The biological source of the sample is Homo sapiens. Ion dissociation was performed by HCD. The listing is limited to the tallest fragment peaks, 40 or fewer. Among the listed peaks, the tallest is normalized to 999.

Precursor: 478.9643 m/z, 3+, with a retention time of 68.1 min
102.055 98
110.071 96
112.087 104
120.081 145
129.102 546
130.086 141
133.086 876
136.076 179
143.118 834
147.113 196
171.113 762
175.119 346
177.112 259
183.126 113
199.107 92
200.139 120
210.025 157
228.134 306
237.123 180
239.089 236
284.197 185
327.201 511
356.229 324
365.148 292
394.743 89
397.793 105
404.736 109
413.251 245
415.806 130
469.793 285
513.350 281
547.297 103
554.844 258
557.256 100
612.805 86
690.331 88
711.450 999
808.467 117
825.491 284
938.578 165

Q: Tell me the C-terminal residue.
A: R (arginine).

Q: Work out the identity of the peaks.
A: R-NH3 immonium 112.087; a2 143.118; b2 171.113; y1 175.119; int(PT) 199.107; y3-NH3²⁺ 200.139; int(LN) 228.134; int(AVL) 284.197; int(VLN) 327.201; y6²⁺ 356.229; y7-NH3²⁺ 404.736; y7²⁺ 413.251; y8²⁺ 469.793; y4 513.350; y10²⁺ 554.844; y6 711.450; y7-NH3 808.467; y7 825.491; y8 938.578

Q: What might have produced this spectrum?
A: AVRAVLNPTPIKR - probable, 90%

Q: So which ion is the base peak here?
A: The ion at m/z 711.450 is y6, corresponding to the last 6 residues (PTPIKR), charge 1+.

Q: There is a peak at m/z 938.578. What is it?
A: For m/z 938.578, the assignment is y8: the last 8 residues (LNPTPIKR), charge 1+.

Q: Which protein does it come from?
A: Rho-related GTP-binding protein RhoG (RHOG, P84095), residues 172 to 184.

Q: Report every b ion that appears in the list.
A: b2.